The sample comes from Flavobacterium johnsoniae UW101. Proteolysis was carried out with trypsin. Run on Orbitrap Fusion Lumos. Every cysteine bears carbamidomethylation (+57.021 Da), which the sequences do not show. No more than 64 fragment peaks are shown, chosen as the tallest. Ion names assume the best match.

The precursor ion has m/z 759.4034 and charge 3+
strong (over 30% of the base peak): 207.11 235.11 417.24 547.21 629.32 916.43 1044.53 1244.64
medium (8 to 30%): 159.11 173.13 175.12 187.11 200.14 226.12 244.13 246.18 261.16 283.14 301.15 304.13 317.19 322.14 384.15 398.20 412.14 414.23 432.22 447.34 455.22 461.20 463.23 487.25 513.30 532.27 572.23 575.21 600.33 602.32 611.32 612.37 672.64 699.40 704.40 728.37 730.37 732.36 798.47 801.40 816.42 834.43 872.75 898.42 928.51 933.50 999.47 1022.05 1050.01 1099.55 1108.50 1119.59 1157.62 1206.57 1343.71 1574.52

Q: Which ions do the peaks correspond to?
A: 246.18 y2 +VK, 417.24 y4 +GN, 532.27 y5 +N(deam), 629.32 y6 +P, 730.37 y7 +T, 801.40 y8 +A, 916.43 y9 +D, 1044.53 y10 +K, 1157.62 y11 +I, 1244.64 y12 +S, 1343.71 y13 +V, 928.51 y18^2, 235.11 b2 +YA, 322.14 b3 +S, 834.43 b8, 933.50 b9 +V, 1119.59 b11 +VS, 898.42 y9-H2O, 304.13 b3-H2O, 816.42 b8-H2O, 207.11 a2, 159.11 int. SV-CO, 187.11 int. SV, 244.13 int. DK, 301.15 int. GDK, 384.15 int. PN(deam)GN, 414.23 int. GDKI

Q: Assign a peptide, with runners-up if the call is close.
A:
#1 YASVGDKIVVSIKDATPN(deam)GNVK - near certain, 98%